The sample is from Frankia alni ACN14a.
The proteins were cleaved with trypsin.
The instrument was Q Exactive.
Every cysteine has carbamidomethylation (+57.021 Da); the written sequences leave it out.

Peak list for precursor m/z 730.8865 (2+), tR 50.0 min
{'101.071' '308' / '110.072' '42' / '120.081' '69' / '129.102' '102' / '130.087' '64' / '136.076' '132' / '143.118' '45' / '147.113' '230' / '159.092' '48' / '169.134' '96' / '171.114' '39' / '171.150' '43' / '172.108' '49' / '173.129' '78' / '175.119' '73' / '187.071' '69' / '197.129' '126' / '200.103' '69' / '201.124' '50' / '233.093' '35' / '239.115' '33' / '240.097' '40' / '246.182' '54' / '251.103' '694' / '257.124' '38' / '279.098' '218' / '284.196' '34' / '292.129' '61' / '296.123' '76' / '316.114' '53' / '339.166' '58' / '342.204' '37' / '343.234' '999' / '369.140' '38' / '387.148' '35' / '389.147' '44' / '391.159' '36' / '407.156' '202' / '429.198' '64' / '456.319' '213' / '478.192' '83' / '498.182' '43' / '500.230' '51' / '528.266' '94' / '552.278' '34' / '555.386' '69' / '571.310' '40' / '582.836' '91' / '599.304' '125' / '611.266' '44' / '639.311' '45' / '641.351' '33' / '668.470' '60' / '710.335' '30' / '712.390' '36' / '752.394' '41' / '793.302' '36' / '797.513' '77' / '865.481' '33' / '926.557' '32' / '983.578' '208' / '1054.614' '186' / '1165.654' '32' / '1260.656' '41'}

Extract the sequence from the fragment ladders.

The precursor at m/z 730.8865 with charge 2+ has a neutral mass of 1459.758 Da.

y series, C-terminal end first, starting from the mass of water plus a proton (19.018):
y1 147.113: +128.095 = K
y2 246.182: +99.069 = V
y3 343.234: +97.052 = P
y4 456.319: +113.085 = L/I
y5 555.386: +99.067 = V
y6 668.470: +113.084 = L/I
y7 797.513: +129.043 = E
y8 926.557: +129.044 = E
y9 983.578: +57.021 = G
y10 1054.614: +71.036 = A
From the last y ion up to MH+: 406.15 = a gap of unknown composition

b series, N-terminal residue first, counted from a proton (1.007):
b2 279.098: +278.091 = a gap that could be D + Y, or F + M, or M + M(+15.99)
b3 407.156: +128.058 = Q
b4 478.192: +71.036 = A
b 793.302: +315.110 = a gap that could be E + W

So far the sequence reads [278.091]QAGEELVLPVK, with masses in place of the unread parts. Read L as L or I.

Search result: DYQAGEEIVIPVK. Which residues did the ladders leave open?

- DY: calculated 278.090, observed 278.091
The peptide's calculated mass is 1459.756 Da.

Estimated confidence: very high, 99%
Annotated peaks: 101.071 [imm Q]; 129.102 [y1-H2O]; 130.087 [y1-NH3]; 136.076 [imm Y]; 147.113 [y1]; 169.134 [int PV-CO]; 172.108 [int QA-CO]; 187.071 [int GE]; 197.129 [int PV]; 200.103 [int QA]; 246.182 [y2]; 251.103 [a2]; 279.098 [b2]; 292.129 [int YQ]; 316.114 [int GEE]; 342.204 [int EIV]; 343.234 [y3]; 389.147 [b3-H2O]; 407.156 [b3]; 429.198 [int GEEI]; 456.319 [y4]; 478.192 [b4]; 555.386 [y5]; 582.836 [y11-H2O^2]; 668.470 [y6]; 793.302 [b7]; 797.513 [y7]; 926.557 [y8]; 983.578 [y9]; 1054.614 [y10]; 1165.654 [y11-NH3]
Further peaks fit a co-eluting peptide: QQVIQLLSGYQGK (2+, m/z 731.41): 257.124 [b2]; 552.278 [y5]; 639.311 [y6]; 752.394 [y7]; 865.481 [y8]